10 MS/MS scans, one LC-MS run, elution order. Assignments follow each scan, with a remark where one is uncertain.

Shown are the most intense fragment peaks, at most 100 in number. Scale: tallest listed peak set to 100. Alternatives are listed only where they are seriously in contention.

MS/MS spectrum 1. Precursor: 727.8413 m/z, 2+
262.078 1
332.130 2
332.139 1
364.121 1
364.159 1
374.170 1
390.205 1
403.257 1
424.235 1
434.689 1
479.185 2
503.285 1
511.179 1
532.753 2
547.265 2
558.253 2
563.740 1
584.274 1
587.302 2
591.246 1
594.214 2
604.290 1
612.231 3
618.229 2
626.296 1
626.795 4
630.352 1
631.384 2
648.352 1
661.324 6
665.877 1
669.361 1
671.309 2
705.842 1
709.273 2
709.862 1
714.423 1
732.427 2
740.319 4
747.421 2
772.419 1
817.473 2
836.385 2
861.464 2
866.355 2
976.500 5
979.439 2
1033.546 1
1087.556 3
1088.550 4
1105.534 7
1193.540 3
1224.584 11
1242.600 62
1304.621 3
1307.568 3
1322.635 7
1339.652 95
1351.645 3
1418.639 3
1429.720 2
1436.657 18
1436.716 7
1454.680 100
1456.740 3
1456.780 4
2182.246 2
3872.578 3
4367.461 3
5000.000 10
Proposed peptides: {"DPHEDETKLNEK": 0.99}
Modified residues: none
Calculated mass: 1453.6685 Da
Measured neutral mass: 1453.668 Da
Stretches of unproven order: N10-K12
Interpreted peaks:
1454.680	prec
1339.652	y11
1242.600	y10
1224.584	y10-H2O
1105.534	y9
1322.635	y11-NH3
661.324	y11-H2O²⁺
976.500	y8
861.464	y7
479.185	b4
631.384	y5
732.427	y6
594.214	b5
390.205	y3
714.423	y6-H2O
332.139	b3-H2O
511.179	int. HEDE
503.285	y4

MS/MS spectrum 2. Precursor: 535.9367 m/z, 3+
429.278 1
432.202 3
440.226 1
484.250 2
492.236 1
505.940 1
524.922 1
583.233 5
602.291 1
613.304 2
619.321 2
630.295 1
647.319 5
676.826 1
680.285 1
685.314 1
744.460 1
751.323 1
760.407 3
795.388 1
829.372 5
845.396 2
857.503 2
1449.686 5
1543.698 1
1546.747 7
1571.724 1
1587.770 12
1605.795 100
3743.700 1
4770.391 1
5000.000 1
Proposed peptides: {"RPETYIGSNRPC(cam)R": 0.90}
Modified residues: carbamidomethylation on C12
Calculated mass: 1604.7842 Da
Measured neutral mass: 1604.788 Da
Stretches of unproven order: E3-T4, G7-R10, P11-R13
Interpreted peaks:
1605.795	prec
829.372	y7-NH3
647.319	b5
1449.686	y12
760.407	b6
432.202	y3
484.250	b4
619.321	a5
685.314	y5-NH3
630.295	b5-NH3
676.826	y11²⁺
Probably mixed in: HGEVC(cam)PANWKPGKK (3+, m/z 536.61): b5 583.233, b6 680.285, b7 751.323, y7 857.503

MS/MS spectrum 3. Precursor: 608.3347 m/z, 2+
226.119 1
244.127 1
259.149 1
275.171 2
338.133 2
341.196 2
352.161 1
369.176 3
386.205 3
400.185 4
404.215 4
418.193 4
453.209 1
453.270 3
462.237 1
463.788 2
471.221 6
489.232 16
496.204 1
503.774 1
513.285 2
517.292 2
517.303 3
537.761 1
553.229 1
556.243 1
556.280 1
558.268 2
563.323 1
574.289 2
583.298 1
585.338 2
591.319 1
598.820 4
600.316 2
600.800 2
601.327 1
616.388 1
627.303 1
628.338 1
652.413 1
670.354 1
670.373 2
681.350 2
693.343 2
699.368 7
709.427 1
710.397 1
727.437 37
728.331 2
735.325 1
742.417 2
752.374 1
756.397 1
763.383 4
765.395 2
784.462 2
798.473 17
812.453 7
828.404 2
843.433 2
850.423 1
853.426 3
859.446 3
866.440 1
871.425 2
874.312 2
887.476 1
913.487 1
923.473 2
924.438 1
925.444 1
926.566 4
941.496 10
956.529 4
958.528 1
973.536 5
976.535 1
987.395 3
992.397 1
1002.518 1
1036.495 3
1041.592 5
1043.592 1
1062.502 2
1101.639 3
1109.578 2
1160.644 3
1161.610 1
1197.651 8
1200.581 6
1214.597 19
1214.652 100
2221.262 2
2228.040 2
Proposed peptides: {"SSDKAPLLEQK": 0.99}
Modified residues: none
Calculated mass: 1214.6507 Da
Measured neutral mass: 1214.655 Da
Stretches of unproven order: P6-L7, Q10-K11
Interpreted peaks:
727.437	y6
798.473	y7
489.232	b5
941.496	b9
699.368	b7
812.453	b8
471.221	b5-H2O
1041.592	y9
404.215	y3
400.185	b4-H2O
418.193	b4
926.566	y8
517.303	y4
453.270	int. PLLE
386.205	y3-H2O
463.788	y8²⁺
784.462	a8
275.171	y2
709.427	y6-H2O

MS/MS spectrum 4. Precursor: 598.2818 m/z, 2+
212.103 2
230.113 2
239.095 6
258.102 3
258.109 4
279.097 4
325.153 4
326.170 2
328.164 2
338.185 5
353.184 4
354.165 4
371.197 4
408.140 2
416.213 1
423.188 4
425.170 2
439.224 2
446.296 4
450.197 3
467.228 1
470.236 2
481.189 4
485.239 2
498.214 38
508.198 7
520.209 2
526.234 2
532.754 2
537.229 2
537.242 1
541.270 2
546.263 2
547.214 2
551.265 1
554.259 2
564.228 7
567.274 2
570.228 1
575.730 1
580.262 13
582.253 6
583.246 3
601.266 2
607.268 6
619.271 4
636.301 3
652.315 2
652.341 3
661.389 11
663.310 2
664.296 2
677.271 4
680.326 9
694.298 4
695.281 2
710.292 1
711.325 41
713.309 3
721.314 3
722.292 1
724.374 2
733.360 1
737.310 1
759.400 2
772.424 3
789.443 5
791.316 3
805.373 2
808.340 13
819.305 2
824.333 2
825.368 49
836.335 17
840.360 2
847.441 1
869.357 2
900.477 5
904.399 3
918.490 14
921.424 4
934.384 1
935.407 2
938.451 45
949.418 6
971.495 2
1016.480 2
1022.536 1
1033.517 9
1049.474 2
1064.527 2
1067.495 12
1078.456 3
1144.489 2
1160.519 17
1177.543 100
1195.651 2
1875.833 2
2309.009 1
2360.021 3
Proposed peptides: {"QELNNVC(cam)YR": 0.99}
Modified residues: carbamidomethylation on C7
Calculated mass: 1194.5452 Da
Measured neutral mass: 1194.549 Da
Stretches of unproven order: N5-V6, Y8-R9
Interpreted peaks:
825.368	y6
938.451	y7
711.325	y5
498.214	y3
808.340	y6-NH3
1067.495	y8
582.253	b5-NH3
338.185	y2
481.189	y3-NH3
921.424	y7-NH3
258.109	b2
354.165	b3-NH3
371.197	b3
353.184	b3-H2O
694.298	y5-NH3
328.164	int. NNV
230.113	a2
840.360	b7-H2O
485.239	b4
467.228	b4-H2O

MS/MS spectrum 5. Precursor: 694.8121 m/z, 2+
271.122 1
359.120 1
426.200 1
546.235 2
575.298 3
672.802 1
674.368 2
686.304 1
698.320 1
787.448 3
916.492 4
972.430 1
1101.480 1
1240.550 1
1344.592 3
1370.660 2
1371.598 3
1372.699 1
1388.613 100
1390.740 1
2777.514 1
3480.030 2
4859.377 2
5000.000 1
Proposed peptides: {"MREEFTTMGMR": 0.90}
Modified residues: none
Calculated mass: 1387.6047 Da
Measured neutral mass: 1387.610 Da
Stretches of unproven order: M1-R2, F5-R11
Interpreted peaks:
1388.613	prec
546.235	b4
686.304	prec-NH3²⁺
1101.480	y9
271.122	b2-NH3
1240.550	y10-NH3
972.430	y8

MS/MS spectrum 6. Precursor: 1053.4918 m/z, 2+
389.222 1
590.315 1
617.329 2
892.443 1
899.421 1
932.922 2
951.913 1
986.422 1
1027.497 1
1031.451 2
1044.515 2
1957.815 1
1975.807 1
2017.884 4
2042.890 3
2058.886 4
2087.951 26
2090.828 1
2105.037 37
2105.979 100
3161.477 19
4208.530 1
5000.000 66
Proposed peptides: {"QLFVEFEGEQGHDEGGLSK": 0.90}
Modified residues: none
Calculated mass: 2104.9702 Da
Measured neutral mass: 2104.969 Da
Stretches of unproven order: Q1-L2, V4-E5, F6-Q10, G11-D13, E14-K19
Interpreted peaks:
2105.979	prec
617.329	b5
932.922	y17²⁺
389.222	b3
899.421	y9
590.315	y6

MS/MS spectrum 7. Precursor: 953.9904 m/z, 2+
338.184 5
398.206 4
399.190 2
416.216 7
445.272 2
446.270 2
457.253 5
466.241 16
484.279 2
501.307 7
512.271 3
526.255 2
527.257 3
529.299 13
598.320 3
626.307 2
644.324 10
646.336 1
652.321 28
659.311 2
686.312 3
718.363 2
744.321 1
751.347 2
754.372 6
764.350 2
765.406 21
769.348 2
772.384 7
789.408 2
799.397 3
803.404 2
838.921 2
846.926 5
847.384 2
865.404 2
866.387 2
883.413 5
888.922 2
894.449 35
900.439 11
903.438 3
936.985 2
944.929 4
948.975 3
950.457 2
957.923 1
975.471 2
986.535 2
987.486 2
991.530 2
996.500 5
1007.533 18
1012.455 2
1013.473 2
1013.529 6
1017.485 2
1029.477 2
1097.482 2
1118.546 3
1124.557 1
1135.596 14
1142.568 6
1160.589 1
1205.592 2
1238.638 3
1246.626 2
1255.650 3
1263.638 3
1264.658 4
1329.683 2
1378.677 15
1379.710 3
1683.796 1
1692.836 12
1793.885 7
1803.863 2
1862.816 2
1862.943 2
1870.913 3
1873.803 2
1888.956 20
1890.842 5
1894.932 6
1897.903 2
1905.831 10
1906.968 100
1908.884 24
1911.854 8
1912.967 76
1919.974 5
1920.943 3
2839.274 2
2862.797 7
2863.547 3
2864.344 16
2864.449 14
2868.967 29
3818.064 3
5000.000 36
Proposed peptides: {"LTSNIDQQIEIWQYR": 0.99}
Modified residues: none
Calculated mass: 1905.9585 Da
Measured neutral mass: 1905.966 Da
Stretches of unproven order: Y14-R15
Interpreted peaks:
1906.968	prec
894.449	y6
652.321	y4
765.406	y5
1007.533	y7
466.241	y3
1378.677	y10
1135.596	y8
529.299	b5
1692.836	y13
900.439	b8
644.324	b6
772.384	b7
416.216	b4
1793.885	y14
501.307	a5
1013.529	b9
754.372	b7-H2O
1142.568	b10
846.926	y13²⁺
883.413	b8-NH3
338.184	y2
996.500	b9-NH3
398.206	b4-H2O
1238.638	b11-NH3
512.271	b5-NH3
1255.650	b11
1263.638	y9
803.404	y12²⁺
626.307	b6-H2O
399.190	b4-NH3
484.279	int. QIEI
1246.626	y9-NH3
888.922	y14-NH3²⁺
1124.557	b10-H2O

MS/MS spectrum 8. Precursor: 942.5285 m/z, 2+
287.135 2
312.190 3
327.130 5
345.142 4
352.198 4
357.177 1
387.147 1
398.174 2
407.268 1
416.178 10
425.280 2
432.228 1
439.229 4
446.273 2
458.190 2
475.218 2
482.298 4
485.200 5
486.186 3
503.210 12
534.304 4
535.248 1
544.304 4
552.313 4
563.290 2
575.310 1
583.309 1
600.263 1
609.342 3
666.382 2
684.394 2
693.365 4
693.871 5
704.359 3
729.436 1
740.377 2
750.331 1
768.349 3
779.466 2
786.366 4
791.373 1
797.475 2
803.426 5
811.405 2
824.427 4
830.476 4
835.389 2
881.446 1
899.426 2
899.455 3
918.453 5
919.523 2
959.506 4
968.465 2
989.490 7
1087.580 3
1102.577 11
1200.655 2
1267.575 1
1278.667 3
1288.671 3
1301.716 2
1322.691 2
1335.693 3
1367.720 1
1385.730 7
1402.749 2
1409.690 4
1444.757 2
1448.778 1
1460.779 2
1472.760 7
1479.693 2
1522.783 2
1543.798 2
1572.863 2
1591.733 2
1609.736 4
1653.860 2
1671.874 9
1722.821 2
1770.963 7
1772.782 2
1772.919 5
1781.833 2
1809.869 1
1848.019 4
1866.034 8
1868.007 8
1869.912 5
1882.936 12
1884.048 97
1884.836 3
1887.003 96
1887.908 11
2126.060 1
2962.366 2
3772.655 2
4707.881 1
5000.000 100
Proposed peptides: {"LPTIGTTLQETAILEAGR": 0.90}
Modified residues: none
Calculated mass: 1883.0364 Da
Measured neutral mass: 1883.042 Da
Stretches of unproven order: P2-T3, A12-L14, E15-R18
Interpreted peaks:
1884.048	prec
1385.730	y13-NH3
1770.963	y17
693.871	y13-NH3²⁺ iso1
959.506	y9
693.365	y13-NH3²⁺
830.476	y8
482.298	b5
1087.580	y10
312.190	b3
779.466	b8-H2O
1572.863	y15
797.475	b8
425.280	b4
666.382	b7-H2O
1200.655	y11
1402.749	y13
684.394	b7
1301.716	y12
407.268	b4-H2O
729.436	y7
432.228	y4

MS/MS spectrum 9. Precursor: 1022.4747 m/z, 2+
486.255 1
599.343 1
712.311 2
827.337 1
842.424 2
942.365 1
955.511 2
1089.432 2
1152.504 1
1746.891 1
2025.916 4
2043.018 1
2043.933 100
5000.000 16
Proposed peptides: {"KLEDINEIFDDM(ox)INYR": 0.65, "KIEDINEIFDDM(ox)LNYR": 0.25}
Measured neutral mass: 2042.935 Da
Interpreted peaks, taking the likeliest candidate:
955.511	b8
842.424	b7
599.343	b5
486.255	b4

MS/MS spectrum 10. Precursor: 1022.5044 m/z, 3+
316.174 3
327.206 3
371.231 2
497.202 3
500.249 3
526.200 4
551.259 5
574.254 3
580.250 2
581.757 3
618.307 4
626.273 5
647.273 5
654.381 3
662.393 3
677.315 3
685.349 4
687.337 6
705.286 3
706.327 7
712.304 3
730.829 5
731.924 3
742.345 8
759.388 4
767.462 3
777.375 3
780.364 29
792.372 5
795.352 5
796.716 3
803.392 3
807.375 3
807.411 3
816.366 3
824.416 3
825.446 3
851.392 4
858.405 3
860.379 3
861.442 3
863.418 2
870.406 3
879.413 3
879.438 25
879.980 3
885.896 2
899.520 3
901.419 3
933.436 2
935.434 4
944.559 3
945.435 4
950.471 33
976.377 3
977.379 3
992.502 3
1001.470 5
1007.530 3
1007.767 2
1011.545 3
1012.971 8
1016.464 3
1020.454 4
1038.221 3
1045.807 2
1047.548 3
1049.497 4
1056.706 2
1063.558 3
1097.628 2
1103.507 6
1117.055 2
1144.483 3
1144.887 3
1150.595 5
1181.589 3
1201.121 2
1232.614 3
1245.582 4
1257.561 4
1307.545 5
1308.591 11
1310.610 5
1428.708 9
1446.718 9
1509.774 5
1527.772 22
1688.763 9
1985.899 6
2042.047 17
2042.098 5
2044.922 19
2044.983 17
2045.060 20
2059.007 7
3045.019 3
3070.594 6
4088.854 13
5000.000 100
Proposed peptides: {"MDVIDLEEDTIDAEVLNSLAVTQDNFR": 0.90}
Modified residues: none
Calculated mass: 3064.4547 Da
Measured neutral mass: 3064.491 Da
Stretches of unproven order: M1-D5, D9-V15, L16-N17, T22-Q23, D24-R27
Interpreted peaks:
950.471	y8
780.364	y6
879.438	y7
1688.763	b15
1985.899	b18-NH3
687.337	b6
1150.595	y10
551.259	y4
945.435	b8
1063.558	y9
574.254	b5
327.206	int. VLN
371.231	int. SLAV
1117.055	y20-NH3²⁺
933.436	y8-NH3

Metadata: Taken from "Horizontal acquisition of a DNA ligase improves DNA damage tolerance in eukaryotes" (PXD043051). The analysed material came from Adineta vaga. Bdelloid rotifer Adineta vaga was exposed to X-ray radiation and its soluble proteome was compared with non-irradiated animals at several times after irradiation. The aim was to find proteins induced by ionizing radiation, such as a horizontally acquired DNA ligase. Soluble protein extraction by Dounce lysis, dialysis, FASP tryptic digestion, nanoUHPLC (C18 25 cm) on timsTOF Pro (Bruker) nanoLC-MS/MS. The digestion used trypsin. MS/MS acquired on timsTOF Pro.